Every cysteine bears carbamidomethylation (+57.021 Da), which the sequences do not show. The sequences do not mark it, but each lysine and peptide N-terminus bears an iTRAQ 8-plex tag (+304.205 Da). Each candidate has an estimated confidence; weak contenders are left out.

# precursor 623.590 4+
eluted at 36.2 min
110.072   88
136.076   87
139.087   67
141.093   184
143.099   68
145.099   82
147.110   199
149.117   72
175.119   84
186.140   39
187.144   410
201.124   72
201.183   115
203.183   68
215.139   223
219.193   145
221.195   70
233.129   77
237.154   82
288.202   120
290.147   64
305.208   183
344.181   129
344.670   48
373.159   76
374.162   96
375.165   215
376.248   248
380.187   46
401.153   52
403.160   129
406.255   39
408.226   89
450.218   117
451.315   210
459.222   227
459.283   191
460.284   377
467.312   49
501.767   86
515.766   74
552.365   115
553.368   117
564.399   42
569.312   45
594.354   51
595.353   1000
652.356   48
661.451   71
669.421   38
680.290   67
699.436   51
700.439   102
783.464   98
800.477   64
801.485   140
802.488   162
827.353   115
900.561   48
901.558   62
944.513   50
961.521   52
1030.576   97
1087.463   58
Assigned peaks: 110.072 = imm. H; 136.076 = imm. Y; 406.255 = b1; 451.315 = y1; 564.399 = y2; 652.356 = b3-H2O; 661.451 = y3
Call: TYTLGDPNNNDLHAPIK
Estimated confidence: probable
Calculated monoisotopic mass: 2490.3328 Da; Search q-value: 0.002; Neutral mass: 2490.331 Da; Order not shown by the fragments: Y2-A14

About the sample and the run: Organism of origin: Penaeus vannamei. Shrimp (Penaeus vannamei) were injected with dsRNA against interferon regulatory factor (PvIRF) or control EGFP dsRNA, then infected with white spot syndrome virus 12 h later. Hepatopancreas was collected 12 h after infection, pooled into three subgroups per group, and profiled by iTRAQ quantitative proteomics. Recorded for this sample: material: hepatopancreas; treatment: white spot syndrome virus infection; time: 12 h post infection. The sample was digested using trypsin. Acquisition instrument: Q Exactive HF.